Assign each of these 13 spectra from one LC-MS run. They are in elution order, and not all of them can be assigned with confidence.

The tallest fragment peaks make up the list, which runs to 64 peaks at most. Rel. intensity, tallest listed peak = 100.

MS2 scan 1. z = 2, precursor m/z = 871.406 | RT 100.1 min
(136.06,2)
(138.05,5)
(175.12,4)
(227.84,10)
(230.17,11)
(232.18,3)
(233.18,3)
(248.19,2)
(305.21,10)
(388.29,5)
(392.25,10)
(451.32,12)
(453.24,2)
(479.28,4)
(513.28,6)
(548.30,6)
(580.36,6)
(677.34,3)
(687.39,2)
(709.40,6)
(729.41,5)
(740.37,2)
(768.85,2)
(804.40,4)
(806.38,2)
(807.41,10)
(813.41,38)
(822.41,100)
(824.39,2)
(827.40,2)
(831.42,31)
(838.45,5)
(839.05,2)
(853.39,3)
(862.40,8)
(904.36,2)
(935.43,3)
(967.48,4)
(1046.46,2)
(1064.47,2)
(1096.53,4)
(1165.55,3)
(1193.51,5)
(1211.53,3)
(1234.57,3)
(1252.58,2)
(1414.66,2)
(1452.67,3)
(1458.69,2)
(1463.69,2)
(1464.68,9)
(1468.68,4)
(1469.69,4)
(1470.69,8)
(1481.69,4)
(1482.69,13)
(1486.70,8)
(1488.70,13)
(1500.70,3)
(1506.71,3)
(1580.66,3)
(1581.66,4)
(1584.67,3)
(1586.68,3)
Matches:
1. (tmtpro)-SSS(ph)EEEEEK(tmtpro) [high]
Formula: C56[13C]14H115N12[15N]4O32P | Backbone bonds with an ion: 8 of 8
Annotation: 451.32: y1+ +K(tmtpro) | 580.36: y2+ +E | 709.40: y3+ +E | 838.45: y4+ +E | 967.48: y5+ +E | 1096.53: y6+ +E | 392.25: b1+ +(tmtpro)-S | 479.28: b2+ +S | 904.36: b5+ +S(ph)EE | 1165.55: y7-H3PO4+ | 1252.58: y8-H3PO4+ | 548.30: b3-H3PO4+ | 677.34: b4-H3PO4+ | 806.38: b5-H3PO4+ | 935.43: b6-H3PO4+ | 1064.47: b7-H3PO4+ | 1193.51: b8-H3PO4+ | 822.41: p-H3PO4++ | 862.40: p-H2O++ | 305.21: tag ion

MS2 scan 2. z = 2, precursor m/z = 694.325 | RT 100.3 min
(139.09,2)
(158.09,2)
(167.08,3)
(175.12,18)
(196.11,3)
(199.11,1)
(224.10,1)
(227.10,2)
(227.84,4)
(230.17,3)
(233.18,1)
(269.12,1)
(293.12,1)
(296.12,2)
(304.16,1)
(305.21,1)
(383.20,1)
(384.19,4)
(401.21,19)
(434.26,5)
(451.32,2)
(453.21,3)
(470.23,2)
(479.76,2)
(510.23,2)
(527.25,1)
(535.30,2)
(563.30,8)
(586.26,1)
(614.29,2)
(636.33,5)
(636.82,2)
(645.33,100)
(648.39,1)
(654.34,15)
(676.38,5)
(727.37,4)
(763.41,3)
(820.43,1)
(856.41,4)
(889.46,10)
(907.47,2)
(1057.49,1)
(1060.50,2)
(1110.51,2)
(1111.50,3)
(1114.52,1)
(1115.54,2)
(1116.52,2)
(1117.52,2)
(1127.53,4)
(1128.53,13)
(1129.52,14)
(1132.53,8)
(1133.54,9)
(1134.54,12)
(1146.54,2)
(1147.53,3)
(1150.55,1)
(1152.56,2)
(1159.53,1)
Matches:
1. (tmtpro)-EEISGS(ph)PER [high]
Formula: C48[13C]7H92N13[15N]2O24P | Backbone bonds with an ion: 8 of 8 | From protein: GON-4-like protein (GON4L, Q3T8J9) | Taxon: Homo sapiens
Annotation: 175.12: y1+ +R | 304.16: y2+ +E | 401.21: y3+ +P | 434.26: b1+ +(tmtpro)-E | 563.30: b2+ +E | 676.38: b3+ +I | 763.41: b4+ +S | 820.43: b5+ +G | 158.09: y1-NH3+ | 383.20: y3-H2O+ | 384.19: y3-NH3+ | 470.23: y4-H3PO4+ | 527.25: y5-H3PO4+ | 614.29: y6-H3PO4+ | 727.37: y7-H3PO4+ | 856.41: y8-H3PO4+ | 889.46: b6-H3PO4+ | 535.30: a2+ | 648.39: a3+ | 645.33: p-H3PO4++ | 199.11: internal-PE-CO | 227.10: internal-PE | 305.21: tag ion

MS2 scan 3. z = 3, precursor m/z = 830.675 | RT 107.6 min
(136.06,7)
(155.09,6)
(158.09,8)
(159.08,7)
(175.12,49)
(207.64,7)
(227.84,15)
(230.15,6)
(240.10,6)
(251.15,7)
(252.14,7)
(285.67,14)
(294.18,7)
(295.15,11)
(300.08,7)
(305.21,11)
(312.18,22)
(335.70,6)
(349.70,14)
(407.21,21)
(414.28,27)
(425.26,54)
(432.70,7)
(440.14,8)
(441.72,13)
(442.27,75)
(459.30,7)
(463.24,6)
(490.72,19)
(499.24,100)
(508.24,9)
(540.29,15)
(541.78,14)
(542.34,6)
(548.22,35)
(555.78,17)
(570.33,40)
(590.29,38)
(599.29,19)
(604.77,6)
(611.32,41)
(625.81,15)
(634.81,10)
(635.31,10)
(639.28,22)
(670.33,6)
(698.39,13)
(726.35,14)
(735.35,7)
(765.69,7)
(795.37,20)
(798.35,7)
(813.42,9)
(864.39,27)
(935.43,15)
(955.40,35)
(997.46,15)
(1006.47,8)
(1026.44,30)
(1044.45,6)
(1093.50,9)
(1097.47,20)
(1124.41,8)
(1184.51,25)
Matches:
1. (tmtpro)-HQQDS(ph)DLSAAC(cam)S(ph)DADLHR [high]
Formula: C87[13C]7H151N29[15N]2O42P2S | Backbone bonds with an ion: 13 of 17 | From protein: Ubiquitin carboxyl-terminal hydrolase 42 (USP42, Q9H9J4) | Taxon: Homo sapiens
Annotation: 175.12: y1+ +R | 312.18: y2+ +H | 425.26: y3+ +L | 540.29: y4+ +D | 611.32: y5+ +A | 726.35: y6+ +D | 1124.41: y9+ +AC(cam)S(ph) | 442.27: b1+ +(tmtpro)-H | 570.33: b2+ +Q | 285.67: b2++ | 698.39: b3+ +Q | 349.70: b3++ | 813.42: b4+ +D | 407.21: b4++ | 548.22: b6++ +S(ph)D | 604.77: b7++ +L | 158.09: y1-NH3+ | 295.15: y2-NH3+ | 795.37: y7-H3PO4+ | 955.40: y8-H3PO4+ | 1026.44: y9-H3PO4+ | 1097.47: y10-H3PO4+ | 1184.51: y11-H3PO4+ | 441.72: b5-H3PO4++ | 997.46: b6-H3PO4+ | 499.24: b6-H3PO4++ | 555.78: b7-H3PO4++ | 599.29: b8-H3PO4++ | 639.28: b8-H2O++ | 634.81: b9-H3PO4++ | 670.33: b10-H3PO4++ | 414.28: a1+ | 542.34: a2+ | 159.08: internal-SA | 251.15: internal-LH | 305.21: tag ion | 635.31: b9-H3PO4++ M+1

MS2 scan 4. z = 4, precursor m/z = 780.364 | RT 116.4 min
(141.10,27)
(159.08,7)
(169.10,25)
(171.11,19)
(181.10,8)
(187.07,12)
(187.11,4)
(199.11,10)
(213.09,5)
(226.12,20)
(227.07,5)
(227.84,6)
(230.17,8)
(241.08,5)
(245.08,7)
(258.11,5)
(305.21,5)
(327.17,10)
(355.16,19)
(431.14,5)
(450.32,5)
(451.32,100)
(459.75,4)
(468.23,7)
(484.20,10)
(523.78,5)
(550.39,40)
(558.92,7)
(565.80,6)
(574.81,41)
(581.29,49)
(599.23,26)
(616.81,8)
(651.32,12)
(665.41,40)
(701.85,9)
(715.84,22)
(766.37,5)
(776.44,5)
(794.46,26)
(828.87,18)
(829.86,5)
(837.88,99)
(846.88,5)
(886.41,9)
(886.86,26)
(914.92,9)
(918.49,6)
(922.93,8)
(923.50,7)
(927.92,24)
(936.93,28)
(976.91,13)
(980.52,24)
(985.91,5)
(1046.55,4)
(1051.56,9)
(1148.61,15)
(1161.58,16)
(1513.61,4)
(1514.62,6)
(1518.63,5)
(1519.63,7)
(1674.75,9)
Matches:
1. (tmtpro)-ARQEEGADAS(ph)EEDPTPAGEEDVK(tmtpro) [high]
Formula: C113[13C]14H203N30[15N]4O54P | Backbone bonds with an ion: 13 of 22 | From protein: Glutamate-rich protein 1 (ERICH1, Q86X53) | Taxon: Homo sapiens
Annotation: 451.32: y1+ +K(tmtpro) | 550.39: y2+ +V | 665.41: y3+ +D | 794.46: y4+ +E | 923.50: y5+ +E | 980.52: y6+ +G | 1051.56: y7+ +A | 1148.61: y8+ +P | 574.81: y8++ | 918.49: b5+ | 459.75: b5++ | 1046.55: b7+ +GA | 523.78: b7++ | 1161.58: b8+ +D | 581.29: b8++ | 616.81: b9++ +A | 886.86: b13++ | 985.91: b15++ +PT | 776.44: y4-H2O+ | 565.80: y8-H2O++ | 651.32: b10-H3PO4++ | 715.84: b11-H3PO4++ | 1674.75: b13-H3PO4+ | 837.88: b13-H3PO4++ | 886.41: b14-H3PO4++ | 936.93: b15-H3PO4++ | 976.91: b15-H2O++ | 141.10: internal-PA-CO | 159.08: internal-EG-CO | 169.10: internal-PA | 171.11: internal-PT-CO | 181.10: internal-PT-H2O | 187.07: internal-EG | 199.11: internal-PT | 213.09: internal-DP | 226.12: internal-PAG | 227.07: internal-ED-H2O | 245.08: internal-ED | 258.11: internal-QE | 327.17: internal-TPAG | 355.16: internal-PAGE | 431.14: internal-GEED | 484.20: internal-PAGEE | 599.23: internal-PAGEED | 305.21: tag ion

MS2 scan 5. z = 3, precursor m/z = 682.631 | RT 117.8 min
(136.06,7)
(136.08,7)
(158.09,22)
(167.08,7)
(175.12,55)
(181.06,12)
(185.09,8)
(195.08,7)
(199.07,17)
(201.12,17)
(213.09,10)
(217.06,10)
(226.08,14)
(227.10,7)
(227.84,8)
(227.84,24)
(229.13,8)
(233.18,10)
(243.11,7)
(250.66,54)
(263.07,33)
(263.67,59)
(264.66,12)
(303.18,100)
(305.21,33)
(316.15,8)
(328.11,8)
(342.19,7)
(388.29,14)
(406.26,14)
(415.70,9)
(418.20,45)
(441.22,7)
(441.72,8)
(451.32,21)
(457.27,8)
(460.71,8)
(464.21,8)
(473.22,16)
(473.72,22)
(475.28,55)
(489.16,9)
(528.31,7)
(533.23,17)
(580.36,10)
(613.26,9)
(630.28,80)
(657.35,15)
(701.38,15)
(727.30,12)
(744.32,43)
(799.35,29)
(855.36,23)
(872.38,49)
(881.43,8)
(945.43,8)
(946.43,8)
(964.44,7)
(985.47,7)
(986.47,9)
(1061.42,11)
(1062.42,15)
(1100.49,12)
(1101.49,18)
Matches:
1. (tmtpro)-TS(ph)PEM(ox)DIQNPDDGAR [high]
Formula: C73[13C]7H130N21[15N]2O35PS | Backbone bonds with an ion: 11 of 14 | From protein: Proliferation marker protein Ki-67 (MKI67, P46013) | Taxon: Homo sapiens
Annotation: 175.12: y1+ +R | 303.18: y3+ +GA | 418.20: y4+ +D | 533.23: y5+ +D | 630.28: y6+ +P | 744.32: y7+ +N | 872.38: y8+ +Q | 985.47: y9+ +I | 1100.49: y10+ +D | 406.26: b1+ +(tmtpro)-T | 799.35: b4+ +S(ph)PE | 1061.42: b6+ +M(ox)D | 158.09: y1-NH3+ | 229.13: y2-NH3+ | 613.26: y6-NH3+ | 727.30: y7-NH3+ | 855.36: y8-NH3+ | 475.28: b2-H3PO4+ | 701.38: b4-H3PO4+ | 185.09: internal-PD-CO | 213.09: internal-PD | 227.10: internal-PE | 243.11: internal-QN | 263.07: internal-M(ox)D | 328.11: internal-PDD | 489.16: internal-PEM(ox)D | 305.21: tag ion | 986.47: y9+ M+1

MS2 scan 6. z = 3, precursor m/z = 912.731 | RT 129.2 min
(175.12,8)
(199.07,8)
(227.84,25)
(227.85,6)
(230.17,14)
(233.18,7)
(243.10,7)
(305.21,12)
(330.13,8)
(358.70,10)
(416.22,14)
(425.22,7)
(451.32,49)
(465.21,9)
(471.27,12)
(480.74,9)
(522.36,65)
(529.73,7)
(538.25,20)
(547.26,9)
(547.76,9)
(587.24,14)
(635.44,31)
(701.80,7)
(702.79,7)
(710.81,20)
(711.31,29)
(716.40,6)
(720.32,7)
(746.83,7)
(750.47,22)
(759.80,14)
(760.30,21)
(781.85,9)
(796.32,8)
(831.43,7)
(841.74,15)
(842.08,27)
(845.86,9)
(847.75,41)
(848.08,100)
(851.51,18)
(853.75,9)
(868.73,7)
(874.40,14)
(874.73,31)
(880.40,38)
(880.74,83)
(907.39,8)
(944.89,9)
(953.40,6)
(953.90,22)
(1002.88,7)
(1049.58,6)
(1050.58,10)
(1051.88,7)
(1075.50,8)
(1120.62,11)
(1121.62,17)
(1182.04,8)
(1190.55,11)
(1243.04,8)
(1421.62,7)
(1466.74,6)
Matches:
1. (tmtpro)-GRES(ph)DEDTEDAS(ph)ETDLAK(tmtpro) [fairly high]
Formula: C92[13C]14H174N24[15N]4O51P2 | Backbone bonds with an ion: 9 of 17 | From protein: Sin3 histone deacetylase corepressor complex component SDS3 (SUDS3, Q9H7L9) | Taxon: Homo sapiens
Annotation: 451.32: y1+ +K(tmtpro) | 522.36: y2+ +A | 635.44: y3+ +L | 750.47: y4+ +D | 851.51: y5+ +T | 465.21: b5++ | 529.73: b6++ +E | 587.24: b7++ +D | 759.80: b10++ +TED | 1049.58: y7-H3PO4+ | 1120.62: y8-H3PO4+ | 953.40: y14-NH3++ | 716.40: b4-H3PO4+ | 358.70: b4-H3PO4++ | 831.43: b5-H3PO4+ | 416.22: b5-H3PO4++ | 480.74: b6-H3PO4++ | 1075.50: b7-H3PO4+ | 538.25: b7-H3PO4++ | 710.81: b10-H3PO4++ | 305.21: tag ion | 711.31: b10-H3PO4++ M+1 | 760.30: b10++ M+1

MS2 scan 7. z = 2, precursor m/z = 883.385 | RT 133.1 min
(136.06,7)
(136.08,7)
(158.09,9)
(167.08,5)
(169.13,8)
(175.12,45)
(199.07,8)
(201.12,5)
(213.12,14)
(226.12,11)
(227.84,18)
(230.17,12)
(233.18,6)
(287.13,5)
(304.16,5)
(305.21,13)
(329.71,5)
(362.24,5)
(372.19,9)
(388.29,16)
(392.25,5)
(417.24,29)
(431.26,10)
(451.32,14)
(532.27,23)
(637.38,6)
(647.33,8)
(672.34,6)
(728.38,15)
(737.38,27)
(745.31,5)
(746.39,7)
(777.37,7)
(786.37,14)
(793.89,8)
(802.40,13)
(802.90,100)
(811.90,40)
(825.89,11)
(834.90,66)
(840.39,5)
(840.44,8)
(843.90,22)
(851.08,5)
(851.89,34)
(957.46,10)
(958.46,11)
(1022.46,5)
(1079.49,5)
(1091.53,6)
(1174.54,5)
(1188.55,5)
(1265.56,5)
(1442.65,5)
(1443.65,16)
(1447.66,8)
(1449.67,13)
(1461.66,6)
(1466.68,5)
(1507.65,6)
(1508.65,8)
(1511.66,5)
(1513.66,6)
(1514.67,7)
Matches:
1. (tmtpro)-GS(ph)TDNLM(ox)DDIER [fairly high]
2. (tmtpro)-GST(ph)DNLM(ox)DDIER [very low]
The peaks do not settle the modification site.
Formula: C61[13C]7H114N17[15N]2O31PS | Backbone bonds with an ion: 6 of 11 | From protein: T-complex protein 1 subunit theta (CCT8, P50990) | Taxon: Homo sapiens
Annotation (top candidate): 175.12: y1+ +R | 304.16: y2+ +E | 417.24: y3+ +I | 532.27: y4+ +D | 362.24: b1+ +(tmtpro)-G | 745.31: b4+ +S(ph)TD | 158.09: y1-NH3+ | 287.13: y2-NH3+ | 957.46: y8-CH4SO+ | 431.26: b2-H3PO4+ | 647.33: b4-H3PO4+ | 305.21: tag ion | 958.46: y8-CH4SO+ M+1

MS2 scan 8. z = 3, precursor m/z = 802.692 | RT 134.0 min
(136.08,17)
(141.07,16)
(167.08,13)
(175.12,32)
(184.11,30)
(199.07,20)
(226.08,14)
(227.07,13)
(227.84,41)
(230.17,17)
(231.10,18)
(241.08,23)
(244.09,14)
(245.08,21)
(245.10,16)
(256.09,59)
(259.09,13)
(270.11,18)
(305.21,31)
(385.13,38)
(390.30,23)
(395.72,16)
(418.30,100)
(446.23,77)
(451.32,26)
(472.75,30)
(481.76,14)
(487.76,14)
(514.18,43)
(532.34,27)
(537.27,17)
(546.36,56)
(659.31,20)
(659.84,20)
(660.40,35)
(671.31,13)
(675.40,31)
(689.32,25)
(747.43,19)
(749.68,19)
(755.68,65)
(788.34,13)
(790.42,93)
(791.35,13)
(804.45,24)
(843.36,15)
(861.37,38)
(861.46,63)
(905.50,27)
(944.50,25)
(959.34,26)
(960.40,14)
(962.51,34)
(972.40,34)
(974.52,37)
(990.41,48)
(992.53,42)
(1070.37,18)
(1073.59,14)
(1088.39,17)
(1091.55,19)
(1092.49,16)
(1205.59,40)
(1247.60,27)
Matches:
1. (tmtpro)-IQEDATENIEGDSSS(ph)PSSR [medium]
2. (tmtpro)-IQEDATENIEGDS(ph)SSPSSR [very low]
3. (tmtpro)-IQEDATENIEGDSS(ph)SPSSR [very low]
The peaks do not settle the modification site.
From protein: V-type proton ATPase 116 kDa subunit a 4 (ATP6V0A4, Q9HBG4) | Taxon: Homo sapiens
Annotation (top candidate): 175.12: y1+ +R | 446.23: y4+ +PSS | 959.34: y9+ | 1088.39: y10+ +E | 418.30: b1+ +(tmtpro)-I | 546.36: b2+ +Q | 675.40: b3+ +E | 790.42: b4+ +D | 861.46: b5+ +A | 962.51: b6+ +T | 1091.55: b7+ +E | 1205.59: b8+ +N | 689.32: y7-H3PO4+ | 861.37: y9-H3PO4+ | 990.41: y10-H3PO4+ | 1070.37: y10-H2O+ | 944.50: b6-H2O+ | 390.30: a1+ | 226.08: internal-EN-H2O | 227.07: internal-ED-H2O | 231.10: internal-TE | 244.09: internal-EN | 245.08: internal-ED | 305.21: tag ion

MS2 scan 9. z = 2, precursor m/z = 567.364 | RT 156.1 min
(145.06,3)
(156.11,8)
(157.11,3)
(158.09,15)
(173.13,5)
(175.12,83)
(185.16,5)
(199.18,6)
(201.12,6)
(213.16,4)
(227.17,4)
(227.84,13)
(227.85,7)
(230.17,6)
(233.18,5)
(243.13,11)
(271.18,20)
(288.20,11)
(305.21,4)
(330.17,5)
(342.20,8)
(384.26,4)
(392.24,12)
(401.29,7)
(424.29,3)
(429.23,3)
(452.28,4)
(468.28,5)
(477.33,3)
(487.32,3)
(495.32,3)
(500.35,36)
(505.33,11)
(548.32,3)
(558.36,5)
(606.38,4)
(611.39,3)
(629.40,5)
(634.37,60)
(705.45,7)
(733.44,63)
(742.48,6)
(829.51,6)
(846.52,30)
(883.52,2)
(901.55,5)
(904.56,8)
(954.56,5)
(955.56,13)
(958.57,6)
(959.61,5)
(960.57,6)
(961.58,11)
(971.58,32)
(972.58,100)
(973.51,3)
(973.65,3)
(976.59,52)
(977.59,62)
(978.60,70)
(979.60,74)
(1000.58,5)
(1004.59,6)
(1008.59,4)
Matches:
1. (tmtpro)-SLEVILR [high]
Formula: C45[13C]7H93N11[15N]2O14 | Backbone bonds with an ion: 6 of 6 | From protein: DNA replication licensing factor MCM6 (MCM6, Q14566) | Taxon: Homo sapiens
Annotation: 175.12: y1+ +R | 288.20: y2+ +L | 401.29: y3+ +I | 500.35: y4+ +V | 629.40: y5+ +E | 742.48: y6+ +L | 392.24: b1+ +(tmtpro)-S | 505.33: b2+ +L | 634.37: b3+ +E | 733.44: b4+ +V | 846.52: b5+ +I | 959.61: b6+ +L | 157.11: y1-H2O+ | 158.09: y1-NH3+ | 271.18: y2-NH3+ | 384.26: y3-NH3+ | 611.39: y5-H2O+ | 487.32: b2-H2O+ | 477.33: a2+ | 606.38: a3+ | 705.45: a4+ | 558.36: p-H2O++ | 342.20: internal-LEV | 305.21: tag ion

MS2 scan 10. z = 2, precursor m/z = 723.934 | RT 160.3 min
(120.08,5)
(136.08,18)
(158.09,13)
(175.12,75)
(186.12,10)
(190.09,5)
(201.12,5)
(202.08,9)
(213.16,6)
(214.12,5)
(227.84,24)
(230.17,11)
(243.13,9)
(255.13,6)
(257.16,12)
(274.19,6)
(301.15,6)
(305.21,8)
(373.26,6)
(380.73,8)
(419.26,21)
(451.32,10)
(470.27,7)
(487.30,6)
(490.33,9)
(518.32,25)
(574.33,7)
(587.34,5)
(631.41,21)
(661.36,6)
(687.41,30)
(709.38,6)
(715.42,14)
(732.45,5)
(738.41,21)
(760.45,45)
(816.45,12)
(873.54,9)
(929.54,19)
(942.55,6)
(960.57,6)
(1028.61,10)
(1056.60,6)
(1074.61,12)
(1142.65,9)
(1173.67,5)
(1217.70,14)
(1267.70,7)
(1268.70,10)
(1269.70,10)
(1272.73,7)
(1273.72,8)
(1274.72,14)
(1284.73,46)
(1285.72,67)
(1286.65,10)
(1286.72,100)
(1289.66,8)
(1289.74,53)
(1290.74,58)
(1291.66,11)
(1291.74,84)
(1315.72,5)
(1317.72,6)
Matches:
1. (tmtpro)-NVLELSNVVR [high]
Formula: C57[13C]7H112N16[15N]2O19 | Backbone bonds with an ion: 9 of 9 | From protein: Receptor-type tyrosine-protein phosphatase F (PTPRF, P10586) | Taxon: Homo sapiens
Annotation: 175.12: y1+ +R | 274.19: y2+ +V | 373.26: y3+ +V | 487.30: y4+ +N | 574.33: y5+ +S | 687.41: y6+ +L | 816.45: y7+ +E | 929.54: y8+ +L | 1028.61: y9+ +V | 419.26: b1+ +(tmtpro)-N | 518.32: b2+ +V | 631.41: b3+ +L | 760.45: b4+ +E | 873.54: b5+ +L | 960.57: b6+ +S | 1074.61: b7+ +N | 1173.67: b8+ +V | 158.09: y1-NH3+ | 257.16: y2-NH3+ | 470.27: y4-NH3+ | 942.55: b6-H2O+ | 1056.60: b7-H2O+ | 490.33: a2+ | 732.45: a4+ | 715.42: p-NH3++ | 301.15: internal-SNV | 305.21: tag ion

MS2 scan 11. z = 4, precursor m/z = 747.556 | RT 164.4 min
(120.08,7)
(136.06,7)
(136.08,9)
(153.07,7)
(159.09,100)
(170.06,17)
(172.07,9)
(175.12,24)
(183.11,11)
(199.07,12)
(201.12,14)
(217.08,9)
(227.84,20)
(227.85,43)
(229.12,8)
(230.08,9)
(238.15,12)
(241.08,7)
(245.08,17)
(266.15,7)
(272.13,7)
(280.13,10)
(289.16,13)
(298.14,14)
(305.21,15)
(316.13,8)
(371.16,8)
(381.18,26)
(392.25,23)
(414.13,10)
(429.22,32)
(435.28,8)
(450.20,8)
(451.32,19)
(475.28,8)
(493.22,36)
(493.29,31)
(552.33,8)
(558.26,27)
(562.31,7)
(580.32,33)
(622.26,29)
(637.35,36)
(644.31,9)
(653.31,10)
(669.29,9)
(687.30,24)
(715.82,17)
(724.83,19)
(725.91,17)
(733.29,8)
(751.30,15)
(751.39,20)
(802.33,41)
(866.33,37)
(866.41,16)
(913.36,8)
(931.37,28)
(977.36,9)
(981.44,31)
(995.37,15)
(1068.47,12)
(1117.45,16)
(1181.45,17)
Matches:
1. (tmtpro)-STSGNDDSTS(ph)LDLEWEDEEGM(ox)NR [low]
2. (tmtpro)-STSGNDDST(ph)SLDLEWEDEEGM(ox)NR [very low]
3. (tmtpro)-STSGNDDS(ph)TSLDLEWEDEEGM(ox)NR [very low]
The peaks do not settle the modification site.
From protein: AP-1 complex-associated regulatory protein (AP1AR, Q63HQ0) | Taxon: Homo sapiens
Annotation (top candidate): 175.12: y1+ +R | 289.16: y2+ +N | 493.22: y4+ +GM(ox) | 622.26: y5+ +E | 751.30: y6+ +E | 866.33: y7+ +D | 995.37: y8+ +E | 1181.45: y9+ +W | 392.25: b1+ +(tmtpro)-S | 493.29: b2+ +T | 580.32: b3+ +S | 637.35: b4+ +G | 751.39: b5+ +N | 866.41: b6+ +D | 981.44: b7+ +D | 1068.47: b8+ +S | 272.13: y2-NH3+ | 429.22: y4-CH4SO+ | 558.26: y5-CH4SO+ | 687.30: y6-CH4SO+ | 733.29: y6-H2O+ | 802.33: y7-CH4SO+ | 931.37: y8-CH4SO+ | 977.36: y8-H2O+ | 1117.45: y9-CH4SO+ | 475.28: b2-H2O+ | 562.31: b3-H2O+ | 552.33: a3+ | 172.07: internal-GN | 201.12: internal-LD-CO | 217.08: internal-ED-CO | 229.12: internal-LD | 230.08: internal-ND | 245.08: internal-ED | 316.13: internal-EW | 159.09: imm. W | 305.21: tag ion

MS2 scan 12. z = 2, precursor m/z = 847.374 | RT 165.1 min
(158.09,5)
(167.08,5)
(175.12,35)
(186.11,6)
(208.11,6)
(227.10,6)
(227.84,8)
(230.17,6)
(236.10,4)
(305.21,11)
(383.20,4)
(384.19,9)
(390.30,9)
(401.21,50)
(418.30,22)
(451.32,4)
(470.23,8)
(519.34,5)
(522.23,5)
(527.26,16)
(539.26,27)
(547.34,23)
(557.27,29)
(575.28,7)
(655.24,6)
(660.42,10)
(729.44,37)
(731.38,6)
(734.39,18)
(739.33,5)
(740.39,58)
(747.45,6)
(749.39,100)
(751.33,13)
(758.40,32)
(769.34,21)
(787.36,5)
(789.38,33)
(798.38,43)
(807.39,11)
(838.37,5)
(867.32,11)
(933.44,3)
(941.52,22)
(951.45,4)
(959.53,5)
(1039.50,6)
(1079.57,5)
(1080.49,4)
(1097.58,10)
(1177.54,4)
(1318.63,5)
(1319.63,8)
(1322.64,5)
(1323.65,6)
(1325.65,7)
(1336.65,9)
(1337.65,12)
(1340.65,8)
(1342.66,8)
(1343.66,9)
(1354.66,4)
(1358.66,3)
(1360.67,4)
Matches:
1. (tmtpro)-LEIS(ph)PDSS(ph)PER [high]
Formula: C59[13C]7H111N15[15N]2O30P2 | Backbone bonds with an ion: 7 of 10 | From protein: Plakophilin-2 (PKP2, Q99959) | Taxon: Homo sapiens
Annotation: 175.12: y1+ +R | 401.21: y3+ +PE | 655.24: y5+ +SS(ph) | 867.32: y7+ +PD | 418.30: b1+ +(tmtpro)-L | 547.34: b2+ +E | 660.42: b3+ +I | 1039.50: b6+ +S(ph)PD | 158.09: y1-NH3+ | 383.20: y3-H2O+ | 384.19: y3-NH3+ | 470.23: y4-H3PO4+ | 557.27: y5-H3PO4+ | 769.34: y7-H3PO4+ | 729.44: b4-H3PO4+ | 941.52: b6-H3PO4+ | 390.30: a1+ | 519.34: a2+ | 798.38: p-H3PO4++ | 838.37: p-H2O++ | 227.10: internal-PE | 305.21: tag ion

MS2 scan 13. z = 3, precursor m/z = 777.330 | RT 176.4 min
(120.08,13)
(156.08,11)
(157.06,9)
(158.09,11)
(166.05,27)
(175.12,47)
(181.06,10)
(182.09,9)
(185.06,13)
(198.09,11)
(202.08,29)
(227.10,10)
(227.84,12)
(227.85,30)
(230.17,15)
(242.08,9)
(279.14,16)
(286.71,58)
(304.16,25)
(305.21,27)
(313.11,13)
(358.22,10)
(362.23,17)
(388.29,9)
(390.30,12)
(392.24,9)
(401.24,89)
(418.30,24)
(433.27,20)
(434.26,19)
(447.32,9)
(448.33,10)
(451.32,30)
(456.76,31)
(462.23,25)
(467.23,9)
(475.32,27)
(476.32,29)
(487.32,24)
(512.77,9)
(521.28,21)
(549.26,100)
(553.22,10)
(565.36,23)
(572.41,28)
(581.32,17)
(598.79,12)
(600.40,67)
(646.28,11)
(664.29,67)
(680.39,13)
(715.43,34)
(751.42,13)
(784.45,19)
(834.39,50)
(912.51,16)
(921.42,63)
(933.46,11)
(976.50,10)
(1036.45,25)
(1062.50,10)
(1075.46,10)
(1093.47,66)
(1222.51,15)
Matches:
1. (tmtpro)-LS(ph)LDS(ph)QEGDSGLDSGTER [high]
Formula: C81[13C]7H147N23[15N]2O44P2 | Backbone bonds with an ion: 11 of 17 | From protein: Rho guanine nucleotide exchange factor 11 (ARHGEF11, O15085) | Taxon: Homo sapiens
Annotation: 175.12: y1+ +R | 304.16: y2+ +E | 462.23: y4+ +GT | 549.26: y5+ +S | 664.29: y6+ +D | 834.39: y8+ +GL | 921.42: y9+ +S | 1036.45: y10+ +D | 1093.47: y11+ +G | 1222.51: y12+ +E | 418.30: b1+ +(tmtpro)-L | 158.09: y1-NH3+ | 646.28: y6-H2O+ | 1075.46: y11-H2O+ | 487.32: b2-H3PO4+ | 600.40: b3-H3PO4+ | 715.43: b4-H3PO4+ | 390.30: a1+ | 305.21: tag ion

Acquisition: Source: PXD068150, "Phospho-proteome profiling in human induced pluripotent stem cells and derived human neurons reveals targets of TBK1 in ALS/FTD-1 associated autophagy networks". The sample material stems from Homo sapiens. Recorded for this sample: method: TMTpro 18-plex, Orbitrap HCD MS2. The peptides come from proteins digested with trypsin. The experiment used HCD for fragmentation.